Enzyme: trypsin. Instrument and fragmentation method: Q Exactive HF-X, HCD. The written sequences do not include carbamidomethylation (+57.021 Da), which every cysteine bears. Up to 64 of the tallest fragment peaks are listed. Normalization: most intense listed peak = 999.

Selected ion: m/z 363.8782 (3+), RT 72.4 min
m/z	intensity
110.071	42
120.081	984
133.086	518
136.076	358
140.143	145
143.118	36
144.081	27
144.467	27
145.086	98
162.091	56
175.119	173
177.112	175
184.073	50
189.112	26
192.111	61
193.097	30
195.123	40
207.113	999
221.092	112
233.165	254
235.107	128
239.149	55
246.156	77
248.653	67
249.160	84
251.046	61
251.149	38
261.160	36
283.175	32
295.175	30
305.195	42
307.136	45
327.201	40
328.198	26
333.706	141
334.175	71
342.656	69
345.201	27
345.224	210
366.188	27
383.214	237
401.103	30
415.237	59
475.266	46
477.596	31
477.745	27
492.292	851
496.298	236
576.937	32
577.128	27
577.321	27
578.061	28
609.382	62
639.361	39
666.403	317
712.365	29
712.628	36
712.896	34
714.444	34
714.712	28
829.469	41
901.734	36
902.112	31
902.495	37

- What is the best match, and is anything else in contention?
  FLYGLIHAR - 0.99

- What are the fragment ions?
  120.081 imm F | 136.076 imm Y | 666.403 y6+ | 233.165 a2+ | 383.214 y3+ | 496.298 y4+ | 175.119 y1+ | 333.706 y6++ | 221.092 YG internal | 246.156 y2+ | 334.175 LYG internal | 248.653 y4++ | 609.382 y5+ | 192.111 y3++ | 415.237 y7++ | 305.195 y5++ | 110.071 imm H | 829.469 y7+ | 251.149 IH internal | 261.160 b2+ | 193.097 YG-CO internal | 366.188 y3-NH3+

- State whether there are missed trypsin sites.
  Missed cleavages: none.